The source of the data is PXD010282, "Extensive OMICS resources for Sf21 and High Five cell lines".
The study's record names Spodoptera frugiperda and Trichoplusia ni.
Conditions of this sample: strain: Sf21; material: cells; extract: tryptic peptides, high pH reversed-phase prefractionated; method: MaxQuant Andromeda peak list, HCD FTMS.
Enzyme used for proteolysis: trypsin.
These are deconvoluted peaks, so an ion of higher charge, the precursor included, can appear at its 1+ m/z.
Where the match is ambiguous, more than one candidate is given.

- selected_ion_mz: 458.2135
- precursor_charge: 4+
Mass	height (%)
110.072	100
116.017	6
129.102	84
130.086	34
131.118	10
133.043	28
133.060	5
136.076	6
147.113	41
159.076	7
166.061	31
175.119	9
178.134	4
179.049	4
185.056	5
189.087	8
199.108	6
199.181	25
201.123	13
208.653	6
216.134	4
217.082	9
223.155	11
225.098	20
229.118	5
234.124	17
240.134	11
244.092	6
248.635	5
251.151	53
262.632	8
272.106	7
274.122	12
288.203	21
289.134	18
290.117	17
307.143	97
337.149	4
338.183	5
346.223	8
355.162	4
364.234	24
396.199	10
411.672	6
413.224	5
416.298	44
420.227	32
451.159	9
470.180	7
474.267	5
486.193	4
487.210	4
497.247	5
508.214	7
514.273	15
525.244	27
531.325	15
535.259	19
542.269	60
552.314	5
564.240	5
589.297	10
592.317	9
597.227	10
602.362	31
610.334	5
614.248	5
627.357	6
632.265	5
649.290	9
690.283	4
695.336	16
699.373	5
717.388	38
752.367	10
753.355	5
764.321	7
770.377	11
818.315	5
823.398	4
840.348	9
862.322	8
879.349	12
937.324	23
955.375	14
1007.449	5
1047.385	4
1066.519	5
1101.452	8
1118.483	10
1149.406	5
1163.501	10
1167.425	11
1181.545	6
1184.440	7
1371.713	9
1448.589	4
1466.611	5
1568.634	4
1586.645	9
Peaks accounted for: 147.113 is y1 +K; 307.143 is y2 +C[Carbamidomethyl]; 420.227 is y3 +L; 535.259 is y4 +D; 649.290 is y5 +N; 764.321 is y6 +D; 879.349 is y7 +D; 1007.449 is y8 +K; 690.283 is y11^2 +EDQ; 1466.611 is y12 +S; 364.234 is b3 +LIH; 695.336 is b6 +SED; 823.398 is b7 +Q; 1066.519 is b9 +KD; 1181.545 is b10 +D; 129.102 is y1-H2O; 130.086 is y1-NH3; 289.134 is y2-H2O; 290.117 is y2-NH3; 632.265 is y5-NH3; 862.322 is y7-NH3; 1118.483 is y9-NH3; 1448.589 is y12-H2O; 1586.645 is y13-NH3; 346.223 is b3-H2O; 525.244 is b9-NH3^2; 753.355 is b13-H2O^2; 199.181 is a2; 338.183 is internal IHS; 110.072 is imm. H; 133.043 is imm. C(cam)
Possible identities:
#1 LIHSEDQKDDNDLC[Carbamidomethyl]K (0.90)
#2 LHISEDQKDDNDLC[Carbamidomethyl]K (0.10)
The order of two neighbouring residues is in doubt.
PTMs: carbamidomethylation on C14
Calculated mass: 1828.8261 Da
Explained intensity: 47%
Backbone bonds with an ion: 11 of 14
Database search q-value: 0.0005
Residues whose order the peaks leave open: L1-H3, E5-D6